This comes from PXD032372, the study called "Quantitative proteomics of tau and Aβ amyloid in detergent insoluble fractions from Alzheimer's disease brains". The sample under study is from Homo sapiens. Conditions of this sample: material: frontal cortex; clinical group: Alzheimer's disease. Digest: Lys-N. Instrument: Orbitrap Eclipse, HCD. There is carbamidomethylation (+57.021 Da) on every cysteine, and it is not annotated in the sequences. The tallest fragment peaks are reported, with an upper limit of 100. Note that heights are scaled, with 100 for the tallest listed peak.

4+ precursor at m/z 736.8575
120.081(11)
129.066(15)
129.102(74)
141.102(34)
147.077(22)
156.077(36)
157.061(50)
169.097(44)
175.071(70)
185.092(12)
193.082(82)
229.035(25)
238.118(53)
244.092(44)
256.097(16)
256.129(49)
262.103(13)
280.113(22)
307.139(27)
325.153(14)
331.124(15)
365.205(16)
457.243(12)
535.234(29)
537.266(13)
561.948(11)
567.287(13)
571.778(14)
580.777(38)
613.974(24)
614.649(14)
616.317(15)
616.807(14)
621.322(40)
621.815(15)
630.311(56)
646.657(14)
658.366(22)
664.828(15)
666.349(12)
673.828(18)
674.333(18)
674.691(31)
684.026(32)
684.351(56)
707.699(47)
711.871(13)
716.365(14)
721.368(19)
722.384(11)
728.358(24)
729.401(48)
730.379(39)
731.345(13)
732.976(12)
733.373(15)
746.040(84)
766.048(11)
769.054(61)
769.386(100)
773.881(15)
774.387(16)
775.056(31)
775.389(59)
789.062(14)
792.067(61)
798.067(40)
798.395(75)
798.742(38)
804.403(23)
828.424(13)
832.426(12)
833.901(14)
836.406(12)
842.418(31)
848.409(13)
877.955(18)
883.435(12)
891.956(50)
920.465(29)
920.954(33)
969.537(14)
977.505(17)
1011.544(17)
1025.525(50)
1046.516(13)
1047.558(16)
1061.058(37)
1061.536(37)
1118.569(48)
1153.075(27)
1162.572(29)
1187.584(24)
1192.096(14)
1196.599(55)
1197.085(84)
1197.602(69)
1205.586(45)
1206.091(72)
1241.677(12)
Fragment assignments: {"193.08": "y2 +SS", "280.11": "y3 +S", "535.23": "y6 +PAS", "658.37": "b5", "729.40": "b6 +A", "365.21": "b6^2", "457.24": "b8^2 +PS", "537.27": "b9^2 +C", "580.78": "b10^2 +S", "630.31": "b11^2 +V", "673.83": "b12^2 +S", "730.38": "b13^2 +I", "773.88": "b14^2 +S", "842.42": "b15^2 +H", "561.95": "b15^3", "891.96": "b16^2 +V", "920.47": "b17^2 +G", "613.97": "b17^3", "1025.53": "b19^2 +PI", "684.03": "b19^3", "1061.06": "b20^2 +A", "707.70": "b20^3", "1118.57": "b21^2 +D", "746.04": "b21^3", "775.06": "b22^3 +S", "1205.59": "b23^2 +S", "836.41": "b24^3 +P", "175.07": "y2-H2O", "262.10": "y3-H2O", "571.78": "b10-H2O^2", "664.83": "b12-H2O^2", "721.37": "b13-H2O^2", "833.90": "b15-NH3^2", "883.44": "b16-NH3^2", "1153.08": "b22-H2O^2", "1196.60": "b23-H2O^2", "1197.09": "b23-NH3^2", "141.10": "internal AP-CO", "169.10": "internal AP", "185.09": "internal PS", "238.12": "internal APS-H2O", "256.13": "internal APS", "120.08": "immonium F", "674.33": "b12^2 iso1", "774.39": "b14^2 iso1", "775.39": "b22^3 iso1", "1206.09": "b23^2 iso1"}
Proposed peptide: KRFPEAPSCSVSISHVGPIADSSPASSSS, 99%
Mods: only the fixed ones; Molecular formula: C124H198N36O45S; Monoisotopic mass: 2943.4032 Da; Mass error: -0.8 ppm; Share of listed intensity explained: 53%; Cleavages seen: 20 of 28; Protein's organism: Homo sapiens; Residues the ladder does not order: K1-E5, P7-S8, P18-I19, A25-S26